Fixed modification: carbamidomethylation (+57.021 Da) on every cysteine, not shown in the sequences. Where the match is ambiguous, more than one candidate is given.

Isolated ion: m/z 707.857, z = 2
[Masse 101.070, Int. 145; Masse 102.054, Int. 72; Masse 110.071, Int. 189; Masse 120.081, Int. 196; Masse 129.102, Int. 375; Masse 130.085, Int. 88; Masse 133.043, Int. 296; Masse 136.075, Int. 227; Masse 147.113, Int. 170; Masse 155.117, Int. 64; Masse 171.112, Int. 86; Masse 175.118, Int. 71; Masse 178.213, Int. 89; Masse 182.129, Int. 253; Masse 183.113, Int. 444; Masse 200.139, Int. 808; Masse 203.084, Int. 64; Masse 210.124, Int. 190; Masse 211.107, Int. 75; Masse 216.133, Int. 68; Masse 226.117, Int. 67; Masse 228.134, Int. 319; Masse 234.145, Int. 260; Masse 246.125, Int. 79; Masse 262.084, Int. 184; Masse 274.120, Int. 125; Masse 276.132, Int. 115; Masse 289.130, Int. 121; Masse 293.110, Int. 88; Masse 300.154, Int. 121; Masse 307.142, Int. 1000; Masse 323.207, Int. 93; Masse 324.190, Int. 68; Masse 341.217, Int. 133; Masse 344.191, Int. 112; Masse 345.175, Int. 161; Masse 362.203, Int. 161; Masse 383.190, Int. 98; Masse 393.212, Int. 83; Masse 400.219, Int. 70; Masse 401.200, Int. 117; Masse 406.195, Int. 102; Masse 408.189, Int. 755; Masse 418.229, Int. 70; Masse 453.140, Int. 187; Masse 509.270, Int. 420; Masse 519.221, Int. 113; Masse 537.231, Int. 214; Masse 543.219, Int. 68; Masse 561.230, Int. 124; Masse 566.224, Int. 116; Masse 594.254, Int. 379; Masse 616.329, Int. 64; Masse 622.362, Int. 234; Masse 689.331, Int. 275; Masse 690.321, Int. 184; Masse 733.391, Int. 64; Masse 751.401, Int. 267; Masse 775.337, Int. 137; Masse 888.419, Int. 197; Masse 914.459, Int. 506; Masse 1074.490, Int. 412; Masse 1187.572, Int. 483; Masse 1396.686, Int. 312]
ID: QVLCYELFQSK
Confidence: 0.99
Alternatives: none
Mods: only the fixed ones
Elemental formula: C64H99N15O19S
Intensity explained: 55%
Measured neutral mass: 1413.699 Da
Order not fixed by the main ion series: Q1-V2, E6-L7
Interpreted peaks: y1+ = 147.11, y2+ = 234.15, y3+ = 362.20, y4+ = 509.27, y6+ = 751.40, y7+ = 914.46, y8+ = 1074.49, y9+ = 1187.57, b2+ = 228.13, b3+ = 341.22, y1-H2O+ = 129.10, y1-NH3+ = 130.09, y2-H2O+ = 216.13, y3-H2O+ = 344.19, y3-NH3+ = 345.18, y6-H2O+ = 733.39, b2-H2O+ = 210.12, b2-NH3+ = 211.11, b3-H2O+ = 323.21, b3-NH3+ = 324.19, b6-H2O+ = 775.34, b7-H2O+ = 888.42, a1+ = 101.07, a2+ = 200.14, int(LC-CO) = 246.13, int(LC) = 274.12, int(FQ) = 276.13, int(YE) = 293.11, int(YEL) = 406.20, int(CYE) = 453.14, int(LCYE) = 566.22, immonium E = 102.05, immonium F = 120.08, immonium C(cam) = 133.04, immonium Y = 136.08

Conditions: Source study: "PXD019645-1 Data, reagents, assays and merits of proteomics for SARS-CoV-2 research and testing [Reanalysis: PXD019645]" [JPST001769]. Digestion: trypsin. Instrument used: Orbitrap Fusion Lumos.